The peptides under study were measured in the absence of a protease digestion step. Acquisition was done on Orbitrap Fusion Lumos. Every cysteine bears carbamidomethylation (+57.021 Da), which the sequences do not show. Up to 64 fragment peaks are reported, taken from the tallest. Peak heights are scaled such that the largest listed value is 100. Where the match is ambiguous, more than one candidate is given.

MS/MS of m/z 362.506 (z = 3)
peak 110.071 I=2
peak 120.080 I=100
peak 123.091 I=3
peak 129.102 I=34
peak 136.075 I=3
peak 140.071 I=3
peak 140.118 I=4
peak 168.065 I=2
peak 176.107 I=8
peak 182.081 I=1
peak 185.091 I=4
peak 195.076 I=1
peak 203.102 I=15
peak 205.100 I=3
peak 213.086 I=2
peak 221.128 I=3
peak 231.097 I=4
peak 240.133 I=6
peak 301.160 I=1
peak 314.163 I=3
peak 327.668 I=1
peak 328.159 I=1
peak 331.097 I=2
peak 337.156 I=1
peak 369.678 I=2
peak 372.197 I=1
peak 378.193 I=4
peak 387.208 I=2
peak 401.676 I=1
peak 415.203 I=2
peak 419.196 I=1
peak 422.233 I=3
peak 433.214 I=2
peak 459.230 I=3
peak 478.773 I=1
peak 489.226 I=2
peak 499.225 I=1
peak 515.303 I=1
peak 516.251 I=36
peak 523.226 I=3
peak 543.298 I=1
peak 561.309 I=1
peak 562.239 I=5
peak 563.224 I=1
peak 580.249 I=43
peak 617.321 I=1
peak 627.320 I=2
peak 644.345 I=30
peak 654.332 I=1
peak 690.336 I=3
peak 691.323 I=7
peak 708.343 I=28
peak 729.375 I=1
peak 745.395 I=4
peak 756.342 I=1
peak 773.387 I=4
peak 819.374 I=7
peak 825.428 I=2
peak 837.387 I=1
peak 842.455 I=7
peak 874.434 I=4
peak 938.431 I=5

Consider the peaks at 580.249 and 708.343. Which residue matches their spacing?
Between the peaks lies a gap of 128.094, matching lysine (K), for which the residue mass is 128.095.

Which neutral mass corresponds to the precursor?
1084.496 Da, which is the difference m/z − 1.00728 multiplied by 3.

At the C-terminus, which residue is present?
Methionine (M)

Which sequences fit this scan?
FTEKGSRNM[Oxidation]
Confidence in the match: 99%

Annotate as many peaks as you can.
120.08: immonium F, 580.25: y5, 516.25: y5-CH4SO, 644.35: y6-CH4SO, 708.34: y6, 203.10: int. TE-CO, 691.32: y6-NH3, 819.37: y7-H2O, 938.43: y8, 562.24: y5-H2O, 231.10: int. TE, 773.39: y7-CH4SO, 874.43: y8-CH4SO, 221.13: a2, 459.23: y4-CH4SO, 523.23: y4, 690.34: y6-H2O, 415.20: int. GSRN, 213.09: int. TE-H2O, 563.22: y5-NH3, 837.39: y7, 372.20: y3-CH4SO, 301.16: int. GSR, 419.20: y7^2

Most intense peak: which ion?
You are looking at immonium F at m/z 120.080, which corresponds to the immonium ion of phenylalanine.